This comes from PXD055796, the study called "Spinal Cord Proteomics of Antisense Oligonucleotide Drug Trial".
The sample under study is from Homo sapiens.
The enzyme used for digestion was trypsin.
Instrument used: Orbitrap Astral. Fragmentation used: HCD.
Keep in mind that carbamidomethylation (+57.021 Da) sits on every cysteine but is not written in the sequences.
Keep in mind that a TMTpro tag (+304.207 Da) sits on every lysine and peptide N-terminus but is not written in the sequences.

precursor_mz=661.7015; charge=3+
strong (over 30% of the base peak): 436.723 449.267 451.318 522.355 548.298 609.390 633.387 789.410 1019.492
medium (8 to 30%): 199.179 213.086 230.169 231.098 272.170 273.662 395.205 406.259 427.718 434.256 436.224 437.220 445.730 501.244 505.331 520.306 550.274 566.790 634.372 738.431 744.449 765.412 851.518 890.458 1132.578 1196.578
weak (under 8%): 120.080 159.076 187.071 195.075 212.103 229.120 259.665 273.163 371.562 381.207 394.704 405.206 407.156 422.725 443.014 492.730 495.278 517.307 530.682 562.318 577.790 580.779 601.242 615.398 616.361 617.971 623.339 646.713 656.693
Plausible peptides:
* GSPNETELIESAK	very strong
Calculated monoisotopic mass: 1982.0817 Da
Explained intensity: 33%
Bond coverage: 9 of 12
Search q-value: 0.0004
Protein's organism: Homo sapiens
Neutral mass: 1982.083 Da
Residues the ladder does not order: G1-S2, P3-E5
Fragment ions:
451.318: y1
522.355: y2
609.390: y3
738.431: y4
851.518: y5
449.267: b2
789.410: b5
890.458: b6
1019.492: b7
1132.578: b8
505.331: y2-NH3